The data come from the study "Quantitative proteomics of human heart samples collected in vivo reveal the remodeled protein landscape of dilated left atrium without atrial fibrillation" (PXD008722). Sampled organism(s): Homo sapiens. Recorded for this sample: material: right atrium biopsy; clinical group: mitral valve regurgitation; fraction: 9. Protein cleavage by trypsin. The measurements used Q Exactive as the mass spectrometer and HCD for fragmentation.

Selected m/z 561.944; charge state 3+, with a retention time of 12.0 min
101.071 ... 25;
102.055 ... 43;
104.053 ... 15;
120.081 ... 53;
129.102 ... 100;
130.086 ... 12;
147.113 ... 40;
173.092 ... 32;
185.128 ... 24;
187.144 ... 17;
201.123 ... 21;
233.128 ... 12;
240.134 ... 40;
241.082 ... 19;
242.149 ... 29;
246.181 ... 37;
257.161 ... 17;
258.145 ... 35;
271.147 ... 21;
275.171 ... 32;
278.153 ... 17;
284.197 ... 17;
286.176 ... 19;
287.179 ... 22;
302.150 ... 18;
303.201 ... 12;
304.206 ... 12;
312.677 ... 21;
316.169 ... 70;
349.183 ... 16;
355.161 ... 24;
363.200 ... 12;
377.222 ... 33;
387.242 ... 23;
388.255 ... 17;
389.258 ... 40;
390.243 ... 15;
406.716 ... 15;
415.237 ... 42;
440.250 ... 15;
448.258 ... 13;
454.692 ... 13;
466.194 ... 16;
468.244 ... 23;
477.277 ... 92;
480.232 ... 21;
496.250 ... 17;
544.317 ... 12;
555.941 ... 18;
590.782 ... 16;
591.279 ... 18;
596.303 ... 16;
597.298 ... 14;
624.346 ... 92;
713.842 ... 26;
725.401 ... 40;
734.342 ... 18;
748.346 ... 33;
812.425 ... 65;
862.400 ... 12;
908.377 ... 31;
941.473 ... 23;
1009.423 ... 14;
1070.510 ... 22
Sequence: EKDIQEESTFSSRK
Match confidence: 0.99
Runners-up: n/a
Modifications: none
Chemical formula: C70H114N20O28
Calculated monoisotopic mass: 1682.8111 Da
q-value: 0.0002
Protein match: Leucine-rich PPR motif-containing protein, mitochondrial (LRPPRC, P42704)
Location: 65-78
Observed mass: 1682.810 Da
Order taken from the database: E1-K2, D3-Q5, S12-R13
Ion assignments: 147.113 is y_1+; 390.243 is y_3+; 477.277 is y_4+; 624.346 is y_5+; 312.677 is y_5++; 363.200 is y_6++; 812.425 is y_7+; 406.716 is y_7++; 941.473 is y_8+; 1070.510 is y_9+; 713.842 is y_12++; 258.145 is b_2+; 129.102 is y_1-H2O+; 130.086 is y_1-NH3+; 590.782 is y_10-H2O++; 591.279 is y_10-NH3++; 240.134 is b_2-H2O+; 355.161 is b_3-H2O+; 468.244 is b_4-H2O+; 596.303 is b_5-H2O+; 102.055 is a_1+; 555.941 is precursor-H2O+++; 242.149 is int IQ; 101.071 is imm. Q; 120.081 is imm. F